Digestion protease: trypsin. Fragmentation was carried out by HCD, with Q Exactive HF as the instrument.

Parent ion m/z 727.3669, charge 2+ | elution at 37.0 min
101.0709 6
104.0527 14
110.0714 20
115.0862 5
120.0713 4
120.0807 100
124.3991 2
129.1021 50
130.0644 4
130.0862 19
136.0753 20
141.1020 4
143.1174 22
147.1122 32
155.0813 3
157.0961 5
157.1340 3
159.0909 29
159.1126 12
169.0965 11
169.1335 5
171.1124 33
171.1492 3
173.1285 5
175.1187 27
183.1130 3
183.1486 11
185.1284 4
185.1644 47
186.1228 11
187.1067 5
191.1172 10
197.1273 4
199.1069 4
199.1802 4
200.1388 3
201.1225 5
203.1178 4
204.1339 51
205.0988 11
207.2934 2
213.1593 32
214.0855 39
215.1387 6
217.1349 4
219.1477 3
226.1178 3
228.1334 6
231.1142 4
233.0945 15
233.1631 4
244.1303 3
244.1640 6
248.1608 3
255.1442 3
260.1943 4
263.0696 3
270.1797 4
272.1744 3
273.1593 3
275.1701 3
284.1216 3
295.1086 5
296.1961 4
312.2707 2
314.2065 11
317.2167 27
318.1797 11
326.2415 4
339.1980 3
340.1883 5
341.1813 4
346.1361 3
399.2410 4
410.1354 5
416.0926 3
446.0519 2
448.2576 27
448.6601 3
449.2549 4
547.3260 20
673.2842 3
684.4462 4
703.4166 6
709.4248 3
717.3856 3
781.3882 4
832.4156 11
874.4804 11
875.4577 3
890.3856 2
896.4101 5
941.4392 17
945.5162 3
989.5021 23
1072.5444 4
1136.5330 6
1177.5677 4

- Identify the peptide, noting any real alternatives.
  VAFM[Oxidation]DGNGVVMLGK - probable

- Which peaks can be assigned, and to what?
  {"120.0807": "F immonium", "204.1339": "y2", "129.1021": "y1-H2O", "171.1124": "b2", "147.1122": "y1", "317.2167": "y3", "448.2576": "y4", "989.5021": "y10", "143.1174": "a2", "547.3260": "y5", "130.0862": "y1-NH3", "104.0527": "M immonium", "186.1228": "y2-H2O", "318.1797": "b3", "874.4804": "y9", "1136.5330": "y11", "703.4166": "y7", "410.1354": "internal FM[Oxidation]D", "187.1067": "y2-NH3", "1072.5444": "y11-CH4SO"}

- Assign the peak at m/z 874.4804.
  Peak at m/z 874.4804, assigned y9: the last 9 residues (GNGVVMLGK), charge 1+.

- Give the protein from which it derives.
  Tr-type G domain-containing protein (PCOR1329_LOCUS42664, A0ABN9TWG1, Prorocentrum cordatum), residues 929 to 942; the same sequence is also encoded elsewhere (other genes: 12).

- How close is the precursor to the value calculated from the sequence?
  The calculated m/z comes out at 727.3625, for an error of +6.0 ppm.

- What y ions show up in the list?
  y1, y2, y3, y4, y5, y7, y9, y10 and y11.